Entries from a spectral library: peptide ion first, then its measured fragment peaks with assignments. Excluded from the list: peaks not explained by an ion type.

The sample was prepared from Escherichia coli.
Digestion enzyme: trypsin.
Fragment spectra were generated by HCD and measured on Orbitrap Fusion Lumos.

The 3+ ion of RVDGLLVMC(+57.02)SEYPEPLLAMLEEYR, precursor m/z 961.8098
m=227.103 h=8 int PE
m=596.270 h=9 y4
m=617.831 h=24 y10²⁺
m=621.804 h=9 b11-H2O²⁺
m=630.810 h=16 b11²⁺
m=654.395 h=15 b6
m=709.355 h=8 y5
m=712.342 h=20 b12²⁺
m=730.880 h=48 y12²⁺
m=753.464 h=25 b7
m=812.411 h=16 y13²⁺
m=840.393 h=11 y6
m=884.505 h=18 b8
m=911.432 h=26 y7
m=930.458 h=6 b16²⁺
m=955.803 h=6 parent-H2O³⁺
m=1022.519 h=6 b18²⁺
m=1024.516 h=16 y8
m=1044.536 h=9 b9
m=1065.985 h=7 y17²⁺
m=1234.655 h=41 y10
m=1260.612 h=50 b11
m=1363.696 h=9 y11
m=1423.676 h=61 b12
m=1460.750 h=100 y12
m=1623.815 h=10 y13
m=1649.773 h=12 b14
Probability: 0.99

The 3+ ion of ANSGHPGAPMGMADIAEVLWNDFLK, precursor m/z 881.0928
m=201.087 h=6 int AE
m=260.198 h=10 y2
m=300.156 h=7 int ADI
m=407.267 h=9 y3
m=522.294 h=12 y4
m=554.738 h=7 b12²⁺
m=603.229 h=11 int PMGMAD
m=636.337 h=32 y5
m=647.771 h=52 b14²⁺
m=692.313 h=15 b8
m=695.804 h=7 b15-NH3²⁺
m=704.314 h=30 b15²⁺
m=731.321 h=10 b16-NH3²⁺
m=739.833 h=25 b16²⁺
m=795.843 h=9 b17-NH3²⁺
m=804.354 h=45 b17²⁺
m=822.417 h=100 y6
m=845.377 h=14 b18-NH3²⁺
m=853.888 h=39 b18²⁺
m=875.421 h=11 parent-NH3³⁺
m=901.915 h=8 b19-NH3²⁺
m=910.431 h=30 b19²⁺
m=920.408 h=10 b10
m=935.502 h=76 y7
m=977.429 h=11 b11
m=1003.470 h=13 b20²⁺
m=1034.570 h=37 y8
m=1108.469 h=12 b12
m=1163.613 h=40 y9
m=1179.508 h=7 b13
m=1234.651 h=57 y10
m=1248.082 h=8 b24²⁺
m=1294.535 h=37 b14
m=1407.621 h=9 b15
m=1462.763 h=8 y12
Probability: 0.99